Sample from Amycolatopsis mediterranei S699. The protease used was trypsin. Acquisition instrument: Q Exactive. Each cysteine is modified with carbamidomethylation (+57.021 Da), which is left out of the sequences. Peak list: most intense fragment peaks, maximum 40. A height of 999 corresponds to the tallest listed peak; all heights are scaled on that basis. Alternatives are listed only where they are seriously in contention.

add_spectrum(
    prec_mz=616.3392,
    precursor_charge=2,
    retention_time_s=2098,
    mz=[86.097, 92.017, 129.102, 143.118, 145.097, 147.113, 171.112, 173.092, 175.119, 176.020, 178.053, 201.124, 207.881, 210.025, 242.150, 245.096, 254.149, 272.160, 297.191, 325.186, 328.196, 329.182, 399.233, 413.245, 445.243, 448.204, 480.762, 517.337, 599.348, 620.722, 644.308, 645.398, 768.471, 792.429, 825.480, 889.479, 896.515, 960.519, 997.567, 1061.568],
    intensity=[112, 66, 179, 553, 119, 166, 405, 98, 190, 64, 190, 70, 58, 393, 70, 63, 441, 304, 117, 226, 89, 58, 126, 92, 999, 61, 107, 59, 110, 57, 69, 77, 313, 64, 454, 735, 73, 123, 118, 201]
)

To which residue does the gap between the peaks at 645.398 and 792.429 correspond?
Peak-to-peak difference 147.031; matches methionine (M) with oxidation, residue mass 147.035.

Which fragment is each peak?
- y1, 147.113
- y5, 517.337
- y6, 645.398
- y7, 792.429
- y8, 889.479
- y8^2, 445.243
- y9, 960.519
- y9^2, 480.762
- y10, 1061.568
- b2, 171.112
- b3, 272.160
- y1-18, 129.102
- y8-64, 825.480
- y8-64^2, 413.245
- y9-64, 896.515
- y10-64, 997.567
- b3-18, 254.149
- b4-18, 325.186
- a2, 143.118
- int TA-28, 145.097
- int TA, 173.092
- int VT, 201.124
- int PM[Oxidation], 245.096
- int PM[Oxidation]QGTI, 644.308
- imm(L/I), 86.097

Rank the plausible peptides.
{"AVTAPM[Oxidation]QGTIVK": "99%"}

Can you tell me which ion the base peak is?
m/z 445.243 is identified as y8^2, representing the last 8 residues (PMQGTIVK), charge 2+.

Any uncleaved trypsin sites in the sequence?
There are none.